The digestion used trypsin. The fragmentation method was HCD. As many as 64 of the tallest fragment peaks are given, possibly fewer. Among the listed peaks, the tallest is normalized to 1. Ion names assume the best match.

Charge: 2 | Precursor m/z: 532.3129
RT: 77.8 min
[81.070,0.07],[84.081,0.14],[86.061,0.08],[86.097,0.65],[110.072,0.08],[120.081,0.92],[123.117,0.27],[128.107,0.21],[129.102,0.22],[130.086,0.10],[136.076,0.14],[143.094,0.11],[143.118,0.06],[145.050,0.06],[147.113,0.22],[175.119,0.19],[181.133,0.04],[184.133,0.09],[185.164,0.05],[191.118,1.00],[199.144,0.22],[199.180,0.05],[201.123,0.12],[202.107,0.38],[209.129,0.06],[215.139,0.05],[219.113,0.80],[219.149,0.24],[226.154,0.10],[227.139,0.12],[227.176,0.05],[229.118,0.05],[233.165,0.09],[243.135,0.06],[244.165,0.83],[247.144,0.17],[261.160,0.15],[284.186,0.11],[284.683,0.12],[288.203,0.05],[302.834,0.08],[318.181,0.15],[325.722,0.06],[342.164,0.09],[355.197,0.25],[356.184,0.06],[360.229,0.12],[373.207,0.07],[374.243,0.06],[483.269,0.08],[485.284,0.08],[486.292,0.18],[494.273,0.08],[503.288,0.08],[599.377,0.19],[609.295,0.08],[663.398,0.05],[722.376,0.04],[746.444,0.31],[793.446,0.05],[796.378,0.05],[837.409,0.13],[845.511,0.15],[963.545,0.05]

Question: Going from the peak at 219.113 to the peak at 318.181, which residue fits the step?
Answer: The match is valine (V): gap 99.068, residue mass 99.068.

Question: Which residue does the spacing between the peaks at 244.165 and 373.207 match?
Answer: The step is 129.042; glutamate (E) has residue mass 129.043 and matches it.

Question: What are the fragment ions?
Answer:
ion	m/z
y1	147.113
y2	244.165
y3	373.207
y4	486.292
y5	599.377
y6	746.444
y7	845.511
b2	219.113
b3	318.181
y1-H2O	129.102
y1-NH3	130.086
y2-H2O	226.154
y2-NH3	227.139
y3-H2O	355.197
y3-NH3	356.184
a2	191.118
int. IL-CO	199.180
int. LE-CO	215.139
int. FV-CO	219.149
int. IL	227.176
int. FI-CO	233.165
int. LE	243.135
int. FV	247.144
int. FI	261.160
int. VFI	360.229
int. FIL	374.243
int. FILE	503.288
imm. K-NH3	84.081
imm. L/I	86.097
imm. F	120.081

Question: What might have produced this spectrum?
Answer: AFVFILEPK (0.99)